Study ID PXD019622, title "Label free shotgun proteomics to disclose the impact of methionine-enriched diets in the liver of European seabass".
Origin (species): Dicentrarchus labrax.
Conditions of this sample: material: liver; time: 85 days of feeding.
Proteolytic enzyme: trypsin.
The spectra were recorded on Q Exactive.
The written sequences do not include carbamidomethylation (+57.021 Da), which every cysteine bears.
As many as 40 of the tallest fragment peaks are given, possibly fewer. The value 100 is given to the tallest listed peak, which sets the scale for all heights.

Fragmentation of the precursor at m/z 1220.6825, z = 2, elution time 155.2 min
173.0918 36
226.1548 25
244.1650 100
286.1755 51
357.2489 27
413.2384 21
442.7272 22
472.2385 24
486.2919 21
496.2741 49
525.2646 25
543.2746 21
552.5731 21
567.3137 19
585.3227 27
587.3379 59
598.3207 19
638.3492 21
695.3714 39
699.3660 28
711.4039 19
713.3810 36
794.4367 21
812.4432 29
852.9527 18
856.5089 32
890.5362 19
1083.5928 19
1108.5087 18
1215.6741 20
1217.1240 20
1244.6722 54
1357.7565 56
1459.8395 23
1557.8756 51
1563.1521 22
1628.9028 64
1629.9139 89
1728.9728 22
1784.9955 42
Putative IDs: {"TALLDAAGVASLLSTAEAVVTEIPK": "secure"}
Modified residues: none
Elemental formula: C108H186N26O37
Monoisotopic mass: 2439.3472 Da
Share of listed intensity explained: 74%
Backbone bonds with an ion: 14 of 24
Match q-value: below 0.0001
From protein: 60 kDa heat shock protein, mitochondrial (hspd1, A0A8P4KN40)
Measured neutral mass: 2439.350 Da
Ions assigned:
y2	244.17
y16 iso1	1629.91
y16	1628.90
y5	587.34
y13	1357.76
y12	1244.67
y15	1557.88
b3	286.18
b5-H2O	496.27
y18	1785.00
b8-H2O	695.37
b8	713.38
b2	173.09
y8	856.51
b9	812.44
y3	357.25
b6	585.32
y2-H2O	226.15
b7-H2O	638.35
y4	486.29
b9-H2O	794.44
int. ALLD	413.24
b12	1083.59
b6-H2O	567.31